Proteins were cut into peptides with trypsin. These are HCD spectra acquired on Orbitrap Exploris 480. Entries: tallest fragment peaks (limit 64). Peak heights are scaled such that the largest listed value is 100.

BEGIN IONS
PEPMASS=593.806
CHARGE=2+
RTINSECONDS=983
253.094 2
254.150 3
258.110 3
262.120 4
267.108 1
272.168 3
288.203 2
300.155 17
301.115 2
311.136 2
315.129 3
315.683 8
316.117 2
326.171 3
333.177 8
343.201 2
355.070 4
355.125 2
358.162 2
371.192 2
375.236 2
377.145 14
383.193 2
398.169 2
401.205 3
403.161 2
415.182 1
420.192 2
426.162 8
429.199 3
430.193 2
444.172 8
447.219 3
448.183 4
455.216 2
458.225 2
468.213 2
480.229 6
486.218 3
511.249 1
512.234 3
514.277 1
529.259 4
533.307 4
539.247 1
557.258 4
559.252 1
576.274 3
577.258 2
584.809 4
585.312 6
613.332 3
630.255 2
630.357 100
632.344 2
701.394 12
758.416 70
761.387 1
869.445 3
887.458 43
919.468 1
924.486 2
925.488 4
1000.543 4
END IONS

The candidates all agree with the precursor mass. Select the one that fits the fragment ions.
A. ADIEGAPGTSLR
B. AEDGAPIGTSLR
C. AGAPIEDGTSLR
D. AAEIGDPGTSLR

Select A (ADIEGAPGTSLR). A count of matched b and y ions gives 13 for A, 5 for B, 3 for C and 6 for D.

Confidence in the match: 99%
Fragment matches: 288.203 y2; 375.236 y3; 533.307 y5; 630.357 y6; 315.683 y6++; 701.394 y7; 758.416 y8; 887.458 y9; 1000.543 y10; 300.155 b3; 429.199 b4; 486.218 b5; 557.258 b6; 613.332 y6-NH3; 869.445 y9-H2O; 468.213 b5-H2O; 539.247 b6-H2O; 401.205 a4; 458.225 a5; 529.259 a6; 258.110 int(EGA); 358.162 int(DIE); 371.192 int(IEGA); 415.182 int(DIEG)